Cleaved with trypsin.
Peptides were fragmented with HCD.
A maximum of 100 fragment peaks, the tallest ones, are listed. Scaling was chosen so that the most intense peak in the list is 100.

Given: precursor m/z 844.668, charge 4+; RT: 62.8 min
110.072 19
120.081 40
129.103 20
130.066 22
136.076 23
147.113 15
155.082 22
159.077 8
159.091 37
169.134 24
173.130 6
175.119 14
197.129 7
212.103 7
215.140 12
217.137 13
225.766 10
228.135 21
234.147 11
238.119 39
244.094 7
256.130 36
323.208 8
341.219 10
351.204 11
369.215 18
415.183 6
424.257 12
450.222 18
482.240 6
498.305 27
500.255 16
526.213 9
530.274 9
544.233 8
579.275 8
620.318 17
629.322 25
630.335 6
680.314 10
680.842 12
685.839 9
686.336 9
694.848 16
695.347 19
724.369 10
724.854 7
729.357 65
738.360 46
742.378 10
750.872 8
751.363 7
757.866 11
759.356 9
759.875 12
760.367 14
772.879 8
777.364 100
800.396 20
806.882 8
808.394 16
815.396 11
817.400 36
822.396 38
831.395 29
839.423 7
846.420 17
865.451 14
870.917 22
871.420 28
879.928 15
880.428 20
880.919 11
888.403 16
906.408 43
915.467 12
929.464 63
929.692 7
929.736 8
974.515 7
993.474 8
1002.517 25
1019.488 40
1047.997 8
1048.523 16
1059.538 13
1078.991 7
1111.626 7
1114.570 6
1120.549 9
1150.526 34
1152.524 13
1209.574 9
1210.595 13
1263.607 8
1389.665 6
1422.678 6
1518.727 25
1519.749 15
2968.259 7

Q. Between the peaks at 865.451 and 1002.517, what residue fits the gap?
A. The interval measures 137.066 and matches histidine (H), residue mass 137.059.

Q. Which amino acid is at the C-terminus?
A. K = lysine.

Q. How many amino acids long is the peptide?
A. 30 residues.

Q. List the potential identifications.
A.
* RLIDYGFHGPTMSWPVPGTLMIEPTESESK | secure, 99%

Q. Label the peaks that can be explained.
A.
- 110.07: imm H
- 120.08: imm F
- 129.10: y1-H2O
- 136.08: imm Y
- 147.11: y1
- 155.08: int GP
- 159.08: int GT
- 159.09: imm W
- 169.13: int PV-CO
- 197.13: int PV
- 215.14: int TL
- 234.15: y2
- 238.12: int GPT-H2O
- 256.13: int GPT
- 351.20: int PVPG
- 369.22: int PGTL
- 415.18: int PTES
- 450.22: y4
- 498.31: b4
- 500.26: int PGTLM
- 530.27: b9^2
- 620.32: b11-H2O^2
- 629.32: b11^2
- 680.31: y6
- 685.84: b12-H2O^2
- 686.34: b12-NH3^2
- 694.85: b12^2
- 695.35: b12^2 iso1
- 729.36: b13-H2O^2
- 738.36: b13^2
- 750.87: y14-H2O^2
- 751.36: y14-NH3^2
- 759.36: y7-H2O
- 759.88: y14^2
- 777.36: y7
- 800.40: y15-H2O^2
- 822.40: b14-H2O^2
- 831.40: b14^2
- 865.45: b7
- 870.92: b15-H2O^2
- 871.42: b15-NH3^2
- 879.93: b15^2
- 880.43: b15^2 iso1
- 888.40: y8-H2O
- 906.41: y8
- 929.46: b16^2
- 1002.52: b8
- 1019.49: y9
- 1048.00: b19-H2O^2
- 1048.52: b19-NH3^2
- 1059.54: b9
- 1150.53: y10
- 1263.61: y11
- 1518.73: y14

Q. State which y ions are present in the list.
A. y1, y2, y4, y6, y7, y8, y9, y10, y11 and y14.

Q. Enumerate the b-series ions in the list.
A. b4, b7, b8, b9, b11, b12, b13, b14, b15 and b16.

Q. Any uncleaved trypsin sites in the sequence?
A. The peptide has 1, after R1.

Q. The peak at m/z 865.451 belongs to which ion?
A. Peak m/z 865.451 -> b7: the first 7 residues (RLIDYGF), charge 1+.